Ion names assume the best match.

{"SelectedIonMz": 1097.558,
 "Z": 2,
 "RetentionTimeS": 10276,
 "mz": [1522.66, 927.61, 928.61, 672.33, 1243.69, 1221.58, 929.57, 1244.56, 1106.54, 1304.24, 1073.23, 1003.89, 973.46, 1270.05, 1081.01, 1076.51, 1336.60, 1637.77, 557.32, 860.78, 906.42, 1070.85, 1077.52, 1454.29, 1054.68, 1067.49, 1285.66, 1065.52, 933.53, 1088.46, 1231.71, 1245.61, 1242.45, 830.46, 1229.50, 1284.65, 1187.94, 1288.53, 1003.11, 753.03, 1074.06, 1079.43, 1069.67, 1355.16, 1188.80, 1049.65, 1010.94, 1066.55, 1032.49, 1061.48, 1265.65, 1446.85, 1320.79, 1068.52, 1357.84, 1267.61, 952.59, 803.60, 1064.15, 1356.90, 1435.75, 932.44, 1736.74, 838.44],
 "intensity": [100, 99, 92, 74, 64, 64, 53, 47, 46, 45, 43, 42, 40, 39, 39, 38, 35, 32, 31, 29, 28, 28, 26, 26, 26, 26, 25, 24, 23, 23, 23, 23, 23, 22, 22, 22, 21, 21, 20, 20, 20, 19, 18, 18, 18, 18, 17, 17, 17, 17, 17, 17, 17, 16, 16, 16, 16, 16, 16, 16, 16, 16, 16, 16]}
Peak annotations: 906.42 -> y(8); 1106.54 -> y(10); 1221.58 -> y(11); 1336.60 -> y(12); 1435.75 -> y(13); 1522.66 -> y(14); 1637.77 -> y(15); 1736.74 -> y(16); 557.32 -> b(3); 672.33 -> b(4); 973.46 -> b(7); 1088.46 -> b(8); 1288.53 -> b(10); 830.46 -> a(6)
Ranked matches:
- (+229.16)-DLVDSVDDAEGLYVAVER - 90%
Modifications: a TMT 6/10/11-plex tag on the N-terminus
Measured neutral mass: 2193.101 Da

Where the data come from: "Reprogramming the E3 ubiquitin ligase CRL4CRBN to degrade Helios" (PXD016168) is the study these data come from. The sample originates from Homo sapiens. Experimental condition: run type: fraction series; strain: Jurkat; material: cells; health: T-cell acute lymphoblastic leukemia cell line; time: 4 hours; tmt channels: vehicle (DMSO) x3, ALV1 1 µM, ALV2 1 µM; fraction: 4. Protein cleavage by trypsin. Acquired on Orbitrap Fusion Lumos with CID. Fragments were measured at unit resolution, so match them within 0.5 m/z.